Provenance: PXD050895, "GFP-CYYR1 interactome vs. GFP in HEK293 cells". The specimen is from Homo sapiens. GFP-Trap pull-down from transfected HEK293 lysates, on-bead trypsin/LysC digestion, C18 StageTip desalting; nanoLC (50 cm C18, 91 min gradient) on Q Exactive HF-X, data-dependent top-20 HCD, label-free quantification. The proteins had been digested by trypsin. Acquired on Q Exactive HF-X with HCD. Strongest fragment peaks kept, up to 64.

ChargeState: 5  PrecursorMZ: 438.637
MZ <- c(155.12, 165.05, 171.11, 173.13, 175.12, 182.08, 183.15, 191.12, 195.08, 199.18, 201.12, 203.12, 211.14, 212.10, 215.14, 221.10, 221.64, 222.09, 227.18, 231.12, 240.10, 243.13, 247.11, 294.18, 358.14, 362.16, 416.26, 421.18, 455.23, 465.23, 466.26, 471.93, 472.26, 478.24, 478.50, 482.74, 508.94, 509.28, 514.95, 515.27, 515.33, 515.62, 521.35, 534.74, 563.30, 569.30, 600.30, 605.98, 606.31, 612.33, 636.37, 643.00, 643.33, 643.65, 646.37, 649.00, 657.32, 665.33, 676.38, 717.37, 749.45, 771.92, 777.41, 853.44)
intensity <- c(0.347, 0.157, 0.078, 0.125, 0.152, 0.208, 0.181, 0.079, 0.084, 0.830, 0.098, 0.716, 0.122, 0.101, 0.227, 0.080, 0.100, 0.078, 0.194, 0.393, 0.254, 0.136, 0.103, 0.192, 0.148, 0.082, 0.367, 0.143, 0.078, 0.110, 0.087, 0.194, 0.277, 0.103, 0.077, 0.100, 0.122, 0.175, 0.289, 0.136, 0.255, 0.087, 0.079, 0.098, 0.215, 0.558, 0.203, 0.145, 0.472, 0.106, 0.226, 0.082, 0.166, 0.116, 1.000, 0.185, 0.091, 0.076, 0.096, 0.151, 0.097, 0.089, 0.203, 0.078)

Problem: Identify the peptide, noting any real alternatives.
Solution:
* LIEQYELREEHIDKVFK | 0.99

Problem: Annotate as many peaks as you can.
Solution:
mz,ion
199.18,a2
227.18,b2
294.18,y2
466.26,b4-H2O
471.93,y11 3+
472.26,y11 3+ 13C
514.95,y12 3+
521.35,y4
569.30,y13 3+
636.37,y5
643.33,b10-H2O 2+
749.45,y6
771.92,y12 2+
777.41,b12 2+
853.44,y13 2+

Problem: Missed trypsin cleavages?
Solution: 2, after R8 and K14.

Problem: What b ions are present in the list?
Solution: b2 and b12.